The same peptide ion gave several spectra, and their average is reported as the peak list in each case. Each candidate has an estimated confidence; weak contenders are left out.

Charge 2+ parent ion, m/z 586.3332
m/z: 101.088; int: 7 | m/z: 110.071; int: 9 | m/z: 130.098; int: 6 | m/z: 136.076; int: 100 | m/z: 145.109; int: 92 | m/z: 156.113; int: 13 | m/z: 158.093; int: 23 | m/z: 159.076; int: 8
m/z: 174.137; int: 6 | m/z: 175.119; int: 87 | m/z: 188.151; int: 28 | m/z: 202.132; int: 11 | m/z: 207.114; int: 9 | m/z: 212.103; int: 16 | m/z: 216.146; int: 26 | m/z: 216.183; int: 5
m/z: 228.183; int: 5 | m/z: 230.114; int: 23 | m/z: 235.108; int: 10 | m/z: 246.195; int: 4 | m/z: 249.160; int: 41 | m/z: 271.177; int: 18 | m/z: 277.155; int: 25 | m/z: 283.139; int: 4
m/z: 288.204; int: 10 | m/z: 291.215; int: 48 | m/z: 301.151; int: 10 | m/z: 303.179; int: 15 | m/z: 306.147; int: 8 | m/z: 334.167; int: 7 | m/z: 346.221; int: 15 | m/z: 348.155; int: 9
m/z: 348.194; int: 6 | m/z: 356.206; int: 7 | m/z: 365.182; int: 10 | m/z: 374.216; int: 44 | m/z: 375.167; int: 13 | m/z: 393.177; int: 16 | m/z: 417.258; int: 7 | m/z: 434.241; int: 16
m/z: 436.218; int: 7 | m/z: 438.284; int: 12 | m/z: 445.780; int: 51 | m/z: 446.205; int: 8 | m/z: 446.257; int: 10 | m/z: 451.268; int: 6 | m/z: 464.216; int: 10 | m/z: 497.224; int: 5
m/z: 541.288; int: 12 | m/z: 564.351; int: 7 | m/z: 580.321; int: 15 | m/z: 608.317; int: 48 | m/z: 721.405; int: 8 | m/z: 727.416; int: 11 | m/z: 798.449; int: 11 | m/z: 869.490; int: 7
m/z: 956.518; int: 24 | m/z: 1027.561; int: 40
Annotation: 136.076 (imm Y) | 145.109 (intact tag) | 175.119 (y1) | 608.317 (b5) | 374.216 (b3) | 249.160 (int YI-CO) | 188.151 (a1) | 216.146 (b1) | 277.155 (int YI) | 956.518 (y8) | 230.114 (int SAA) | 158.093 (y1-NH3) | 271.177 (y2-NH3) | 434.241 (y3-NH3) | 212.103 (int SAA-H2O) | 393.177 (int SAAY) | 303.179 (b2) | 580.321 (a5) | 346.221 (a3) | 798.449 (y6) | 727.416 (y5) | 235.108 (int AY) | 288.204 (y2) | 207.114 (int AY-CO) | 306.147 (int AAY) | 159.076 (int SA) | 721.405 (b6) | 869.490 (y7) | 564.351 (y4) | 356.206 (b3-H2O) | 348.194 (int AYI) | 451.268 (y3)
Matches:
- [+144.1021]-ASAAYIYIR (0.99)
Calculated mass: 1170.6519 Da; Explained intensity: 70%; Bonds covered: 8 of 8; Species: Arabidopsis thaliana; Order taken from the database: none

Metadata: The origin of the sample is Arabidopsis thaliana. Fragmentation used: HCD.